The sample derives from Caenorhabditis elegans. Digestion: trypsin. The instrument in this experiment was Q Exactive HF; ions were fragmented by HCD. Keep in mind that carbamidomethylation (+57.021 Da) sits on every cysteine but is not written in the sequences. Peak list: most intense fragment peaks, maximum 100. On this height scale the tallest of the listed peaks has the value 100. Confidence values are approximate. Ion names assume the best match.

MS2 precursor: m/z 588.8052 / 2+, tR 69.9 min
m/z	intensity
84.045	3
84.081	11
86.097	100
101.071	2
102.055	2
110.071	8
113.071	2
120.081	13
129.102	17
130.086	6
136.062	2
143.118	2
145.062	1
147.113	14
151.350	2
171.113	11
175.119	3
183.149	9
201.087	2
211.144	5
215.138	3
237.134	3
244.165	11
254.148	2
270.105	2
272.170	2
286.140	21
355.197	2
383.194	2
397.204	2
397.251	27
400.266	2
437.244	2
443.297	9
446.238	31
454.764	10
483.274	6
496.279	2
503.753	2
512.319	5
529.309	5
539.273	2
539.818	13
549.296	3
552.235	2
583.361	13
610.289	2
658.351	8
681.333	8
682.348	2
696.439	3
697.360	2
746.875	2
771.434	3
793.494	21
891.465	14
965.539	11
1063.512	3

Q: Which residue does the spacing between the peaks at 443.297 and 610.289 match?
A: Spacing 166.992 -> serine (S) with phosphorylation, residue mass 166.998.

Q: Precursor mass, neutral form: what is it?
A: Taking the proton mass 1.00728 off the m/z and then multiplying by 2 gives 1175.596 Da.

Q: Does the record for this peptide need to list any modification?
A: Yes: phosphorylation on S7.

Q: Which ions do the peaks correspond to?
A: y1 147.113; y4 443.297; y5 610.289; y6 681.333; y8 891.465; y8++ 446.238; y9++ 503.753; y10 1063.512; b2 171.113; b3 286.140; b4 383.194; b5 496.279; y1-H2O 129.102; y1-NH3 130.086; y5-H3PO4 512.319; y6-H3PO4 583.361; y7-H3PO4 696.439; y8-H3PO4 793.494; y8-H3PO4++ 397.251; y9-H3PO4++ 454.764; y10-H3PO4 965.539; y10-H3PO4++ 483.274; b6-H2O 549.296; a2 143.118; a4 355.197; parent-H3PO4++ 539.818; int PL-CO 183.149; int PL 211.144; imm(K-NH3) 84.081; imm(L/I) 86.097

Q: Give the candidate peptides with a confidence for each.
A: IGDPLAS(ph)PAKK [confident, 99%]

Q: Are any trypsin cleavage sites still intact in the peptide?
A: The number of missed sites is 1: after K10.